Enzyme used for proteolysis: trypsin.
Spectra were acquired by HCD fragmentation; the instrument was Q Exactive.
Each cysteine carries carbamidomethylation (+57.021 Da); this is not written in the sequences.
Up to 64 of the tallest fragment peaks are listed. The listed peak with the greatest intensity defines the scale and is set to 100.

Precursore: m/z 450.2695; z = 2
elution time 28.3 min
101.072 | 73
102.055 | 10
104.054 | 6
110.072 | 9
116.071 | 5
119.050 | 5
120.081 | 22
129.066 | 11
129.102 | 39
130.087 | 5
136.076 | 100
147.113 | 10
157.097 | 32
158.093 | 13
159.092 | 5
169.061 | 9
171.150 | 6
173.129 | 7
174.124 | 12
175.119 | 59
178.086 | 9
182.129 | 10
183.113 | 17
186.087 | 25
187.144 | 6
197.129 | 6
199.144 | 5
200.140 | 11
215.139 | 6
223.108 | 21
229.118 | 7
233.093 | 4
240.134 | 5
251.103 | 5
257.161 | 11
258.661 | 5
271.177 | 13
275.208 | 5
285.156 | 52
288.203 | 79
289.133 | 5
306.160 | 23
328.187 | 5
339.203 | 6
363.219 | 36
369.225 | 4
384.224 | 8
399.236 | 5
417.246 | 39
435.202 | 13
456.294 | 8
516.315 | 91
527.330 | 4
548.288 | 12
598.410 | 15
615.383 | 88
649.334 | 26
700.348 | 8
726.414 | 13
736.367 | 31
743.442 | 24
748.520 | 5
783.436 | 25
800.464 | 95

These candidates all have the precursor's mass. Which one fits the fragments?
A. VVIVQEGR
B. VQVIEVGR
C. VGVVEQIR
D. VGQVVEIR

VGQVVEIR, candidate D. Per candidate, the matched b and y ions number 3 for A, 2 for B, 5 for C and 11 for D.

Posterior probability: 99%
Marked peaks:
ion	m/z
immonium Q	101.072
immonium E	102.055
a2	129.102
b2	157.097
y1-NH3	158.093
internal VV-CO	171.150
y1	175.119
internal GQ	186.087
internal VV	199.144
internal VE	229.118
a3	257.161
y4 2+	258.661
y2-NH3	271.177
b3	285.156
y2	288.203
internal VVE	328.187
y6-H2O 2+	363.219
b4	384.224
y3-H2O	399.236
y3	417.246
y4	516.315
y5	615.383
y6-NH3	726.414
y6	743.442
y7-NH3	783.436
y7	800.464